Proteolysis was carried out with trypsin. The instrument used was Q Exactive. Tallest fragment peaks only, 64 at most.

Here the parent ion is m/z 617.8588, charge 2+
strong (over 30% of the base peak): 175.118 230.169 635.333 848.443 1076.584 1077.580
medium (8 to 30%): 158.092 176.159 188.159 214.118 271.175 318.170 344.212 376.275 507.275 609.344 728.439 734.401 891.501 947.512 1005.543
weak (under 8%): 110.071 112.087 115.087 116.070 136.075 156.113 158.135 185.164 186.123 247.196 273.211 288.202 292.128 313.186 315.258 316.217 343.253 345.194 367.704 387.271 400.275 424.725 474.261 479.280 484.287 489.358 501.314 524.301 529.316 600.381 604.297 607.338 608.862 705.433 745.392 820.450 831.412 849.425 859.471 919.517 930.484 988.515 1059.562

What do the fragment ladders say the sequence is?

The precursor at m/z 617.8588, charge 2+, has a neutral mass of 1233.703 Da.

y-ion series, C-terminus onward, starting at 19.018 (water plus a proton):
y1 175.118: +156.100 = R
y2 288.202: +113.084 = L/I
y3 387.271: +99.069 = V
y4 501.314: +114.043 = N
y5 600.381: +99.067 = V
y6 728.439: +128.058 = Q
y7 891.501: +163.062 = Y
Spacing between the final y ion and MH+: 343.21 = N with the terminal +229.16

The b ladder begins at 1.007 (a proton) and is read from the N-terminus:
b1 344.212: +343.205 = N with the terminal +229.16
b2 507.275: +163.063 = Y
b3 635.333: +128.058 = Q
b4 734.401: +99.068 = V
b5 848.443: +114.042 = N
b6 947.512: +99.069 = V
End of the b ladder to MH+ - H2O: 269.19 = a gap that may be L/I + R (this step gives no order)

Calculated mass 1233.703 Da; matched peptide (+229.16)-NYQVNVLR. These steps cannot tell L from I.

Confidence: confident
What each peak is: 112.087 -> immonium R-NH3; 136.075 -> immonium Y; 158.092 -> y1-NH3; 175.118 -> y1; 186.123 -> VN-CO internal; 214.118 -> VN internal; 230.169 -> whole tag; 271.175 -> y2-NH3; 288.202 -> y2; 292.128 -> YQ internal; 313.186 -> VNV internal; 316.217 -> a1; 344.212 -> b1; 387.271 -> y3; 479.280 -> a2; 484.287 -> y4-NH3; 501.314 -> y4; 507.275 -> b2; 600.381 -> y5; 607.338 -> a3; 609.344 -> p-NH3 2+; 635.333 -> b3; 728.439 -> y6; 734.401 -> b4; 820.450 -> a5; 831.412 -> b5-NH3; 848.443 -> b5; 891.501 -> y7; 919.517 -> a6; 930.484 -> b6-NH3; 947.512 -> b6